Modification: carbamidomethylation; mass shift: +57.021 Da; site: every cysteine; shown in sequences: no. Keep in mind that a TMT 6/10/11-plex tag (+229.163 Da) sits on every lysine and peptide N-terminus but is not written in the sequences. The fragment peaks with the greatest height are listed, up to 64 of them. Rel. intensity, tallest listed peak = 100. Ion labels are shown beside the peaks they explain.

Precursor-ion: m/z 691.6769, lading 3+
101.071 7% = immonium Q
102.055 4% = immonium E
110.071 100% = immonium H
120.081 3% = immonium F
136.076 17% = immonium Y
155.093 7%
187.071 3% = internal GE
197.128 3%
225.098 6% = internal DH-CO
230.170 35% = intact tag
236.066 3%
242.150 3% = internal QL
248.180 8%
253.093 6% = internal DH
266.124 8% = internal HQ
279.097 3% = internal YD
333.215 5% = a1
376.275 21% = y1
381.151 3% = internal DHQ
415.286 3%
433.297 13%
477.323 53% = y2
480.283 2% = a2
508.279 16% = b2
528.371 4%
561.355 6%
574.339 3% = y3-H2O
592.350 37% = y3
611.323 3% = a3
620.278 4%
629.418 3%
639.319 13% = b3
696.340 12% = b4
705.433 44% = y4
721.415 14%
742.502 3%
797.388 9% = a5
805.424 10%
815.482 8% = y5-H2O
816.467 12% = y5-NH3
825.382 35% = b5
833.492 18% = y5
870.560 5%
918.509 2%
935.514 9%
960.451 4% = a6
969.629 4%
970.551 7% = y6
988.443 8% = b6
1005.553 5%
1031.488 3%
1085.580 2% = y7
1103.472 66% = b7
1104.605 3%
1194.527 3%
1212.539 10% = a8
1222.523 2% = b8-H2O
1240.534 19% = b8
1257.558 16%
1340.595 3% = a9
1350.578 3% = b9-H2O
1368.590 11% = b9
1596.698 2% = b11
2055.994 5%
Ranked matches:
1. MFMGEYDHQLDTK | 99%
Calculated mass: 2072.0113 Da | Explained intensity: 82% | Backbone bonds with an ion: 11 of 12 | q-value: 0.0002 | Precursor neutral mass: 2072.009 Da

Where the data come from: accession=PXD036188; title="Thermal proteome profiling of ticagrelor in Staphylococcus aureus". The origin of the sample is Staphylococcus aureus. Sample details: tmt mix: ticagrelor doses and temperatures (2D thermal proteome profiling). Digested with trypsin. Acquisition was done on Q Exactive.